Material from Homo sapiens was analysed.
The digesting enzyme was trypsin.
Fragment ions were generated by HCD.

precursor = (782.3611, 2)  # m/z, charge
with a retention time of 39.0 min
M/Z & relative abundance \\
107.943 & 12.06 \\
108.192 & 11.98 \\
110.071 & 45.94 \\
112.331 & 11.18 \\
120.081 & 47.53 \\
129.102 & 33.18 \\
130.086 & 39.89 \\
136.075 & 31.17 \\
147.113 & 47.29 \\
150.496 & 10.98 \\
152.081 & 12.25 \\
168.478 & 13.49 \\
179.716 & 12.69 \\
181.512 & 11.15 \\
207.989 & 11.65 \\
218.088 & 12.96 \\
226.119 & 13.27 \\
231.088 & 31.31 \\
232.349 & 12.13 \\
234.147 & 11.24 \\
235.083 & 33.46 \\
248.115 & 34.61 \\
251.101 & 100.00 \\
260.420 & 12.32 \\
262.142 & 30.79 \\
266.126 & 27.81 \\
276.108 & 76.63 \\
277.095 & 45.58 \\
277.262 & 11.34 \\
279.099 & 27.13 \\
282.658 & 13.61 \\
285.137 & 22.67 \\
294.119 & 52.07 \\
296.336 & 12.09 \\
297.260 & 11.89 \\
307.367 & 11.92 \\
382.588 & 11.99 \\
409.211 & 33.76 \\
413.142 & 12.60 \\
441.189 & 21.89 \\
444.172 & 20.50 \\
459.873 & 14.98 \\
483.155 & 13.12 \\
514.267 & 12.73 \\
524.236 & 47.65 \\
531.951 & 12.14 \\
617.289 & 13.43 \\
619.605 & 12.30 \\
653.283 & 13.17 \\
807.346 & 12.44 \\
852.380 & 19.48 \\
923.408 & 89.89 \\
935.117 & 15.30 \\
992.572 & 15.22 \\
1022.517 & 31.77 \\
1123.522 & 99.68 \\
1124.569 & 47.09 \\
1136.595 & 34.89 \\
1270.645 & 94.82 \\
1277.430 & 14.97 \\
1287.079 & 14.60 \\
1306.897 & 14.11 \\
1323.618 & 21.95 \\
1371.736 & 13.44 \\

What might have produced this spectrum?
#1 [Acetyl]-NHFTVAQAEDFDK	0.99

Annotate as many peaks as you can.
147.11: y1+
262.14: y2+
409.21: y3+
524.24: y4+
653.28: y5+
852.38: y7+
923.41: y8+
1123.52: y10+
294.12: b2+
441.19: b3+
129.10: y1-H2O+
130.09: y1-NH3+
276.11: b2-H2O+
277.10: b2-NH3+
266.13: a2+
285.14: int. HF
444.17: int. QAED
110.07: imm. H
120.08: imm. F

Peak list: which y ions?
y1, y2, y3, y4, y5, y7, y8 and y10.

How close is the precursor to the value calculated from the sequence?
That is an error of +4.8 ppm, since the calculated m/z is 782.3573.

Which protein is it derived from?
Sulfotransferase 2A1 (SULT2A1, Q06520), residues 256 to 268.